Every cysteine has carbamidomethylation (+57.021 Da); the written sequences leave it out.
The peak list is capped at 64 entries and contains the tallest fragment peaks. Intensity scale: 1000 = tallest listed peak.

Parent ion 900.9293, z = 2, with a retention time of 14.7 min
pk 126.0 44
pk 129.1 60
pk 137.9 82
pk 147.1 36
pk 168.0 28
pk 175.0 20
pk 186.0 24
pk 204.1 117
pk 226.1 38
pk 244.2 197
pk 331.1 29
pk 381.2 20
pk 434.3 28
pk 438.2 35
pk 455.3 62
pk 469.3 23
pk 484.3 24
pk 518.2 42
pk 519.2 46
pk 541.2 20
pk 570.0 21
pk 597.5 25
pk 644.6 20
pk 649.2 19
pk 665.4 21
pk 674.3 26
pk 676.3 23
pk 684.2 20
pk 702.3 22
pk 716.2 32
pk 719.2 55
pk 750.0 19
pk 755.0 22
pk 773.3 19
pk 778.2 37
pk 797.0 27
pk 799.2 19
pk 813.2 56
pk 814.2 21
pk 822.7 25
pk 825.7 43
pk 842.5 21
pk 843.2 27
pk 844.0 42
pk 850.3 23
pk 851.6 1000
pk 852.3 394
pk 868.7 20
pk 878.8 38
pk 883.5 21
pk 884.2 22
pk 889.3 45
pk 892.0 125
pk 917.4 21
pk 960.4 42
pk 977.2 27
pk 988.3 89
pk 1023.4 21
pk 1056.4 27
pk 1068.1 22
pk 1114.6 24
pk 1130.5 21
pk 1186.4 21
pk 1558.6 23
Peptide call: SRYPNCPLPTCPNPK
Assignment confidence: high, 99%
Modifications: only the fixed ones
Theoretical neutral mass: 1799.8447 Da
Precursor mass error: -0.4 ppm
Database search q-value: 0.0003
Organism: Drosophila melanogaster
Annotated peaks:
m/z 129.1: y1-H2O
m/z 147.1: y1
m/z 244.2: y2 or b2
m/z 455.3: y4
m/z 716.2: y6
m/z 778.2: b6
m/z 892.0: p-H2O++
m/z 960.4: a8
m/z 988.3: b8
m/z 1023.4: y9
m/z 1186.4: b10

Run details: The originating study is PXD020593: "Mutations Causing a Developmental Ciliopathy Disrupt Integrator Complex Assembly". Species listed for the study: Drosophila melanogaster and Homo sapiens. The sample: strain: S2. The protein sample was treated with trypsin for digestion. The mass spectrometer used for acquisition was Orbitrap Fusion. Fragment m/z values are accurate only to about 0.5.